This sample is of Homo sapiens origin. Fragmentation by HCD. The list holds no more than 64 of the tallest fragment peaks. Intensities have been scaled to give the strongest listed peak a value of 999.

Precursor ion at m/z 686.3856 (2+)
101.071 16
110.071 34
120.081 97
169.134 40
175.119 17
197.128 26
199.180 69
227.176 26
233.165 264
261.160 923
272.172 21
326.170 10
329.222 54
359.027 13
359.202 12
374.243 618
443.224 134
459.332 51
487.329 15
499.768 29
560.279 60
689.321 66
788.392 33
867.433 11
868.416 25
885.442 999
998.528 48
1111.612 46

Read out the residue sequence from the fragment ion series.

With m/z 686.3856 and charge 2+, the precursor has a neutral mass of 1370.757 Da.

In the y series, reading runs from the C-terminus and begins at water plus a proton (19.018):
y1 175.119: +156.101 = R
y2 272.172: +97.053 = P
y3 359.202: +87.030 = S
y5 560.279: +201.077 = a gap that fits N + S (order open)
y6 689.321: +129.042 = E
y7 788.392: +99.071 = V
y8 885.442: +97.050 = P
y9 998.528: +113.086 = L/I
y10 1111.612: +113.084 = L/I
Last y -> MH+ (whole peptide): 260.15 = a gap that fits F + L/I (order open)

Beginning at a proton (1.007), read the b ions from the N-terminus:
b2 261.160: +260.153 = a gap that fits F + L/I (order open)
b3 374.243: +113.083 = L/I
b4 487.329: +113.086 = L/I

What the steps support is {260.153}LLPVE{201.077}SPR; they leave the rest open. L = Leu or Ile.

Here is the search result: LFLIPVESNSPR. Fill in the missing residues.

260.153: LF, 260.152 by calculation
201.077: SN, 201.075 by calculation
Its calculated mass is 1370.756 Da, and the precursor gives 1370.757.

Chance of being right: 99%
Peak assignments: 120.08 [Imm-F], 169.13 [internal PV-CO], 175.12 [y1], 197.13 [internal PV], 199.18 [internal LI-CO], 227.18 [internal LI], 233.17 [a2], 261.16 [b2], 272.17 [y2], 326.17 [internal PVE], 359.20 [y3], 374.24 [b3], 443.22 [y8²⁺], 459.33 [a4], 487.33 [b4], 499.77 [y9²⁺], 560.28 [y5], 689.32 [y6], 788.39 [y7], 867.43 [y8-H2O], 868.42 [y8-NH3], 885.44 [y8], 998.53 [y9], 1111.61 [y10]